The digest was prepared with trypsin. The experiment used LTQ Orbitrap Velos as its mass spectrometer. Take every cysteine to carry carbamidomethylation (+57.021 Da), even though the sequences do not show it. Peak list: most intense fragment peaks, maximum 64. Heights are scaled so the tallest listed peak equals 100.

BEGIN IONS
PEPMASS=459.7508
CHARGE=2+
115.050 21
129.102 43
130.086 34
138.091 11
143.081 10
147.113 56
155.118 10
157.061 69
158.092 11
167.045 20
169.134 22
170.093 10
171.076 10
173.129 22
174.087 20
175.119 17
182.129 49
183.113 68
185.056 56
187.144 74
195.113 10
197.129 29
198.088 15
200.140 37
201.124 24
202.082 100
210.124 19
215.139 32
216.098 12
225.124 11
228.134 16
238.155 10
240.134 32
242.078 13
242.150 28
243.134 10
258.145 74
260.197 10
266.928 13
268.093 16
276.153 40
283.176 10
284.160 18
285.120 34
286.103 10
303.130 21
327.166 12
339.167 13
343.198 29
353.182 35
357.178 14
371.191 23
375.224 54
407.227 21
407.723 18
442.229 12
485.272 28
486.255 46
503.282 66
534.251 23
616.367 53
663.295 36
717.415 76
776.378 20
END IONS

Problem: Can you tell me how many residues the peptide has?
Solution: A total of 8 residues.

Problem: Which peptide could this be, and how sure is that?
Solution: SNTIQVEK
Conf.: confident, 99%

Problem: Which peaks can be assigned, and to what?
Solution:
y1-H2O	129.10
y1-NH3	130.09
y1	147.11
a2	174.09
b2-NH3	185.06
internal-TI-CO	187.14
internal-TI-H2O	197.13
internal-NT-H2O	198.09
internal-QV-CO	200.14
b2	202.08
internal-TI	215.14
internal-NT	216.10
internal-QV	228.13
internal-IQ	242.15
y2-H2O	258.15
y2	276.15
b3-H2O	285.12
b3-NH3	286.10
b3	303.13
internal-QVE-H2O	339.17
internal-TIQ	343.20
internal-QVE	357.18
y3	375.22
y7-H2O^2+	407.23
y7-NH3^2+	407.72
y4-H2O	485.27
y4-NH3	486.26
y4	503.28
y5	616.37
y6	717.42

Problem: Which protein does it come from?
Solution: Large ribosomal subunit protein uL6 (MGAL_10B005528, A0A8B6D5A0), residues 83 to 90.